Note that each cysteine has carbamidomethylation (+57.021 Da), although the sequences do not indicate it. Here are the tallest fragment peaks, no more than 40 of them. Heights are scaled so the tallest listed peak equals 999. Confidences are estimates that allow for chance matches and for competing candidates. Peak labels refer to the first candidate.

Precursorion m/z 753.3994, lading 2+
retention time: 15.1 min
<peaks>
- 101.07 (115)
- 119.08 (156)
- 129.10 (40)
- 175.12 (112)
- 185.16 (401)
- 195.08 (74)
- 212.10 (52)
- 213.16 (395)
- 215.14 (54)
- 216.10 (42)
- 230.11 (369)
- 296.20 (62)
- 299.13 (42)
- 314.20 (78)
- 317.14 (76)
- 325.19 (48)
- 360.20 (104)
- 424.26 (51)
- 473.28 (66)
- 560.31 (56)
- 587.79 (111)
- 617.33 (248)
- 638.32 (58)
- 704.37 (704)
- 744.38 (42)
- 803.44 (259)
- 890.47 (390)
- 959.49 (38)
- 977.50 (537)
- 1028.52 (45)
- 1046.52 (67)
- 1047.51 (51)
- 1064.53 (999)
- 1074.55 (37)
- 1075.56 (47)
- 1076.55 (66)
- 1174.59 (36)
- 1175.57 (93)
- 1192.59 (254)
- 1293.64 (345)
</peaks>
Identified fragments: 175.12 is y1, 360.20 is y3, 473.28 is y4, 560.31 is y5, 617.33 is y6, 704.37 is y7, 803.44 is y8, 890.47 is y9, 977.50 is y10, 1064.53 is y11, 1192.59 is y12, 1293.64 is y13, 213.16 is b2, 314.20 is b3, 959.49 is y10-H2O, 1046.52 is y11-H2O, 1047.51 is y11-NH3, 1175.57 is y12-NH3, 587.79 is y12-H2O^2, 638.32 is y13-H2O^2, 296.20 is b3-H2O, 424.26 is b4-H2O, 185.16 is a2, 212.10 is internal-TQ-H2O, 215.14 is internal-LT, 216.10 is internal-QS, 230.11 is internal-TQ, 299.13 is internal-TQS-H2O, 317.14 is internal-TQS, 101.07 is immonium Q
Call: VLTQSSSVSGSLGQR (almost certain, 99%)
Elemental formula: C61H108N20O24
Share of listed intensity explained: 91%
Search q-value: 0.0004
Precursor neutral mass: 1504.784 Da
Stretches of unproven order: V1-L2, G13-Q14

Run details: The proteins were cleaved with trypsin. The data come from Orbitrap Exploris 480.